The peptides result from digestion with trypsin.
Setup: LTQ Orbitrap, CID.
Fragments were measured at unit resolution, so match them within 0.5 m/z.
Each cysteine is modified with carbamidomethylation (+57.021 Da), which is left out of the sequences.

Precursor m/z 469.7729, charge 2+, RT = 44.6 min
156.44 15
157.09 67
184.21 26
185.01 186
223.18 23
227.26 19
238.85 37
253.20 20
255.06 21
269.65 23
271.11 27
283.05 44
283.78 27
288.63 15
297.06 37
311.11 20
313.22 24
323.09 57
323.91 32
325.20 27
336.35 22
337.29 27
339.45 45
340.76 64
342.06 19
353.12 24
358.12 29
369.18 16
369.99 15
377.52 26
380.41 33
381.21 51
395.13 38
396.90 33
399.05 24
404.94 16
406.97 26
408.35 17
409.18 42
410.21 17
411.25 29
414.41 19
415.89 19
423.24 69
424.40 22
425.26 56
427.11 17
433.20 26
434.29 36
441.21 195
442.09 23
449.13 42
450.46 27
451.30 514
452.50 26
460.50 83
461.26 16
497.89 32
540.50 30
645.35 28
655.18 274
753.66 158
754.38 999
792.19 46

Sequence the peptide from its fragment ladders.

Precursor record: m/z 469.7729 | charge 2+ | neutral mass 937.531 Da.

We read the y series from the C-terminus, starting from water plus a proton (19.018):
y(n) 441.21: +422.19 = a gap that this step does not resolve
y(n) 655.18: +213.97 = a gap, perhaps D + V, or L/I + T
y(n) 754.38: +99.20 = V
Beyond the last y ion, up to the whole peptide (MH+): 184.16 = a gap, perhaps A + L/I, or P + S

We read the b series from the N-terminus, starting from a proton (1.007):
b2 185.01: +184.00 = a gap, perhaps A + L/I, or P + S
b4 399.05: +214.04 = a gap, perhaps D + V, or L/I + T
b6 645.35: +246.30 = a gap, perhaps D + M, or F + V, or M(+15.99) + V
b7 792.19: +146.84 = F
From the final b ion to the full peptide (MH+, water subtracted): 128.34 = K/Q

Between the cleavages of b 399.05 and y 655.18, by the precursor mass: 114.68 = D
Between the cleavages of b 399.05 and y 441.21, by the precursor mass: 99.29 = V
Between the cleavages of b 645.35 and y 441.21, by the precursor mass: 147.01 = F

Result: {184.00}VDVFF(K/Q), incomplete where a mass is shown.

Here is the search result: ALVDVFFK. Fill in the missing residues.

184.00: AL, 184.121 by calculation
Calculated mass 937.527 Da; observed 937.531 Da.

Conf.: 99%
Fragment assignments: 754.38 y6 | 655.18 y5 | 441.21 y3 | 185.01 b2 | 460.50 prec-H2O^2 | 157.09 a2 | 381.21 b4-H2O | 792.19 b7 | 645.35 b6 | 399.05 b4 | 442.09 y3+i